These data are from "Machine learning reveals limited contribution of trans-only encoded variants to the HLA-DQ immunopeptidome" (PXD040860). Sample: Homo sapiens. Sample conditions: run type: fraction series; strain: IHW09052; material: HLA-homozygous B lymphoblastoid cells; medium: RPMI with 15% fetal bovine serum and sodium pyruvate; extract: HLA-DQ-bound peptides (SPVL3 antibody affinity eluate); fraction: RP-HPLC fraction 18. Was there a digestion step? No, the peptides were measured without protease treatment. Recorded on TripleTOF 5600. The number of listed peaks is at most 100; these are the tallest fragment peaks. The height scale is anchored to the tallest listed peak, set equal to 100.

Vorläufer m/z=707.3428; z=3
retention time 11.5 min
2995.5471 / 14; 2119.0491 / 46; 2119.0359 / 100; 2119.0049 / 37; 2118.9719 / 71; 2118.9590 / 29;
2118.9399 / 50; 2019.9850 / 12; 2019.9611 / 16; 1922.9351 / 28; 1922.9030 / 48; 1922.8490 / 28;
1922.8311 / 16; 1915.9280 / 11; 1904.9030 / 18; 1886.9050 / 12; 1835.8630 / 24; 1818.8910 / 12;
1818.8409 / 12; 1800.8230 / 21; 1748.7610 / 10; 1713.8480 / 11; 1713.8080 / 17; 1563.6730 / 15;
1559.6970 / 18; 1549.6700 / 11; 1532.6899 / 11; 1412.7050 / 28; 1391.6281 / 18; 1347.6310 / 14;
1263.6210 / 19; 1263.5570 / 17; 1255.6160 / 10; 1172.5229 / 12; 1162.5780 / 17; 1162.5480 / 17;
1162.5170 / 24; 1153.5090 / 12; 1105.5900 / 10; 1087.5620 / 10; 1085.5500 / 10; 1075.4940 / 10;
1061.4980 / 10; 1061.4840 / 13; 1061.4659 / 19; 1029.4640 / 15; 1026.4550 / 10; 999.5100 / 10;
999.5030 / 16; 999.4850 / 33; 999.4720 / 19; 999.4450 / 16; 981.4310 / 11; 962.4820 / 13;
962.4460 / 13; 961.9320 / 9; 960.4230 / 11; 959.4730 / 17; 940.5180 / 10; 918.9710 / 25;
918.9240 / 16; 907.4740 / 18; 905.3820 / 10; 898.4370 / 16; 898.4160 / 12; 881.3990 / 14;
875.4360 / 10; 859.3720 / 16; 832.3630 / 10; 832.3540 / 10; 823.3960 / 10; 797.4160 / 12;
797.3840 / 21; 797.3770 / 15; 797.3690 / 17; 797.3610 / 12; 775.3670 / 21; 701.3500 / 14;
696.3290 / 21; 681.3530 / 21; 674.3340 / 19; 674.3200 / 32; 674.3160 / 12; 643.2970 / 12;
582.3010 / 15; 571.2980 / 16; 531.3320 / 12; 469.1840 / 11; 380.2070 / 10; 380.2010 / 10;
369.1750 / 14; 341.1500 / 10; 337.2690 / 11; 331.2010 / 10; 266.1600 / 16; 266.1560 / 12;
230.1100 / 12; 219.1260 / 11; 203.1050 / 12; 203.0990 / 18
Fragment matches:
* 1162.5170 = y10
* 696.3290 = y12 2+
* 775.3670 = y14 2+
* 681.3530 = y6
* 999.4720 = y9
* 1391.6281 = y12
* 1263.5570 = y11
* 959.4730 = b18 2+
* 918.9240 = y17 2+
* 571.2980 = b6
* 582.3010 = y5
* 881.3990 = y8-NH3
* 701.3500 = prec-H2O 3+
* 962.4460 = y18 2+
* 266.1560 = b3-H2O
* 898.4160 = y8
* 674.3160 = y19 3+
* 203.1050 = y2
* 1818.8409 = y17-H2O
* 1549.6700 = y14
* 981.4310 = y9-H2O
* 1532.6899 = y14-NH3
* 380.2010 = int. NHK
* 331.2010 = y3
* 823.3960 = y15-NH3 2+
* 875.4360 = y16 2+
Call: VPSSSLGTQTYTCNVNHKPS (99%)
Elemental formula: C89H142N26O32S
Monoisotopic mass: 2119.0004 Da
Explained intensity: 21%
Bond coverage: 14 of 19
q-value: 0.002
Protein match: Immunoglobulin heavy constant gamma 3 (IGHG3, P01860)
Location: 71-90